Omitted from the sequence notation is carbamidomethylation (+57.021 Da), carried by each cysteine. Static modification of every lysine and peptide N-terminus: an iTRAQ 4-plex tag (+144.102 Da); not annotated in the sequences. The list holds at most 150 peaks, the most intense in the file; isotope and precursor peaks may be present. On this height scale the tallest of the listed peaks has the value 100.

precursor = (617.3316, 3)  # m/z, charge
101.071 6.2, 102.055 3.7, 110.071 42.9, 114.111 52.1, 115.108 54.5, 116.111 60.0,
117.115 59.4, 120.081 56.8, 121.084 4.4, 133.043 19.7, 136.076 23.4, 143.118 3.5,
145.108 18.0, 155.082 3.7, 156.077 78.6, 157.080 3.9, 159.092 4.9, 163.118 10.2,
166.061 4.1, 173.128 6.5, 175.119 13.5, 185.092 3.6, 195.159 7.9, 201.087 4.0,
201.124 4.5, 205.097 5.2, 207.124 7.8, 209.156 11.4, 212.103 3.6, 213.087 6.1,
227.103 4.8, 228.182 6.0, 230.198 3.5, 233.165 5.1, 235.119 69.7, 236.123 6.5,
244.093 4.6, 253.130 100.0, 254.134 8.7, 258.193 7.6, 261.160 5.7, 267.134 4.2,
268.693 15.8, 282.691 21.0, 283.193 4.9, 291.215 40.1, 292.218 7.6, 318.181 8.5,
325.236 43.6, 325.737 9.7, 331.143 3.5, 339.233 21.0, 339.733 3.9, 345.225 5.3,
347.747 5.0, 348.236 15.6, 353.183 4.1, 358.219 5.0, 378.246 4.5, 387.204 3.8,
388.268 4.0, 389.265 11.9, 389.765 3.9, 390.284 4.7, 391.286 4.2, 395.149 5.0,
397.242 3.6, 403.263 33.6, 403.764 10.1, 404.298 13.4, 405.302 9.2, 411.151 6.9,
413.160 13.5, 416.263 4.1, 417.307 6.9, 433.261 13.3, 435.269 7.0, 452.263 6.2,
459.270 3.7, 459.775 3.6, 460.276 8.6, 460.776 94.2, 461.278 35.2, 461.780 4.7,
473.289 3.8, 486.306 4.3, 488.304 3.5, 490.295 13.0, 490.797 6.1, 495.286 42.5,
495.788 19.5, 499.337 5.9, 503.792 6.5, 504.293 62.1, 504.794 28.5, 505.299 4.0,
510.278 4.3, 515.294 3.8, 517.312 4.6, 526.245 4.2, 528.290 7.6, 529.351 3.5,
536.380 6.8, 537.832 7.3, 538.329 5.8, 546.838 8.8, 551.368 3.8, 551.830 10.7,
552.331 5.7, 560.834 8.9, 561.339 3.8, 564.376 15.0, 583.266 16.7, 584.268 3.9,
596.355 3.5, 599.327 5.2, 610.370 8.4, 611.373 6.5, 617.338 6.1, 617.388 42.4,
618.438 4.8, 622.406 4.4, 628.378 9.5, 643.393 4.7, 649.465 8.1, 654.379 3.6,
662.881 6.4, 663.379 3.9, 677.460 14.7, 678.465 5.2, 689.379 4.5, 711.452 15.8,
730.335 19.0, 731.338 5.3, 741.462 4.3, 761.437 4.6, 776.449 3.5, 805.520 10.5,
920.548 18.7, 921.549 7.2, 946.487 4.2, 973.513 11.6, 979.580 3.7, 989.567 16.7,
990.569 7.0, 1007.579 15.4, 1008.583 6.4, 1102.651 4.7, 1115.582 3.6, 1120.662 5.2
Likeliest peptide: KFIQDSIFGLCPH
Estimated confidence: 99%
Competing matches: none close
Formula: C80[13C]6H132N20[15N]2O21S; Calculated monoisotopic mass: 1848.9800 Da; Mass error: -3.8 ppm; Intensity explained: 68%; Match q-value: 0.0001; Protein match: Protein disulfide-isomerase A3 (Pdia3, P27773); Protein positions: 234-246; Organism: Mus musculus; Measured neutral mass: 1848.973 Da; Termini: one end was not made by the enzyme; Order taken from the database: none
Assignments: 156.077: y1, 253.130: y2, 413.160: y3, 526.245: y4, 583.266: y5, 730.335: y6, 417.307: b1, 209.156: b1^2, 564.376: b2, 282.691: b2^2, 677.460: b3, 339.233: b3^2, 805.520: b4, 403.263: b4^2, 920.548: b5, 460.776: b5^2, 1007.579: b6, 504.293: b6^2, 1120.662: b7, 560.834: b7^2, 662.881: b9^2, 235.119: y2-H2O, 395.149: y3-H2O, 452.263: b5-NH3^2, 989.567: b6-H2O, 495.286: b6-H2O^2, 1102.651: b7-H2O, 551.830: b7-H2O^2, 536.380: a2, 649.465: a3, 979.580: a6, 617.338: prec^3, 173.128: int SI-CO, 201.124: int SI, 205.097: int FG, 233.165: int FI-CO, 244.093: int QD, 261.160: int FI, 318.181: int IFG, 331.143: int GLC, 101.071: imm. Q, 110.071: imm. H, 120.081: imm. F, 133.043: imm. C(cam), 145.108: whole tag, 114.111: tag reporter, 115.108: tag reporter, 116.111: tag reporter, 117.115: tag reporter, 121.084: imm. F+i, 157.080: y1+i, 236.123: y2-H2O+i, 254.134: y2+i, 283.193: b2^2+i, 339.733: b3^2+i, 403.764: b4^2+i, 461.278: b5^2+i, 461.780: b5^2+2i, 495.788: b6-H2O^2+i, 504.794: b6^2+i, 505.299: b6^2+2i, 552.331: b7-H2O^2+i, 561.339: b7^2+i, 584.268: y5+i, 663.379: b9^2+i, 678.465: b3+i, 731.338: y6+i, 921.549: b5+i, 990.569: b6-H2O+i, 1008.583: b6+i

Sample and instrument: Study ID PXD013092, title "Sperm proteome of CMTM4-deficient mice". The sample was taken from Mus musculus. Conditions of this sample: material: sperm; itraq mix: Cmtm4 knockout and wild type. Proteins were digested with trypsin. Acquisition instrument: Q Exactive.